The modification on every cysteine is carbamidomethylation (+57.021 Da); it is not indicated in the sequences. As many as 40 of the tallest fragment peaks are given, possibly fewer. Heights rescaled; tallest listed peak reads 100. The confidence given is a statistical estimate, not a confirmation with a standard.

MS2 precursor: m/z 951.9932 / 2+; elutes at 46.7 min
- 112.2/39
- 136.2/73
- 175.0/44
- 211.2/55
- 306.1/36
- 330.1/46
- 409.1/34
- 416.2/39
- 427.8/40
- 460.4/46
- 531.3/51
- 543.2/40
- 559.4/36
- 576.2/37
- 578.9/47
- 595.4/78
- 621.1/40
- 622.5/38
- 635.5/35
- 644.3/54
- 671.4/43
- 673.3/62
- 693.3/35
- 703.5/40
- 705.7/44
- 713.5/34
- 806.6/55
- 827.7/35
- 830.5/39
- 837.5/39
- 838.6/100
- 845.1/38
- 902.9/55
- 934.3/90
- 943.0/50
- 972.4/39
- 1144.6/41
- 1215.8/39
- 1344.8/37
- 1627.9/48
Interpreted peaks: 460.4 y4, 531.3 y5 +A, 644.3 y6 +L, 1144.6 y11, 1215.8 y12 +A, 1344.8 y13 +E, 673.3 y13++, 838.6 y16++ +TTE, 902.9 y17++ +Q, 559.4 b5, 830.5 b8 +EAA, 1627.9 b16, 211.2 b2-NH3, 943.0 prec-H2O++
Match: VQTTEEAAERSGLAALEK (secure, 99%)
Formula: C79H135N23O31
Monoisotopic mass: 1901.9694 Da
Precursor error: +1.3 ppm
Explained intensity: 38%
Bonds covered: 10 of 17
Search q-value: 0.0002
Order taken from the database: T3-E5, E9-G12, A15-L16, E17-K18

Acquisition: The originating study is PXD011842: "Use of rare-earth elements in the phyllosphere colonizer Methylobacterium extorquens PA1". Sample from Methylorubrum extorquens PA1. Experimental condition: strain: PA1; material: bacterial cells. Digestion was done with trypsin. Tandem mass spectra were obtained on Orbitrap Fusion by means of HCD fragmentation. Expect fragment mass errors of up to 0.5 m/z.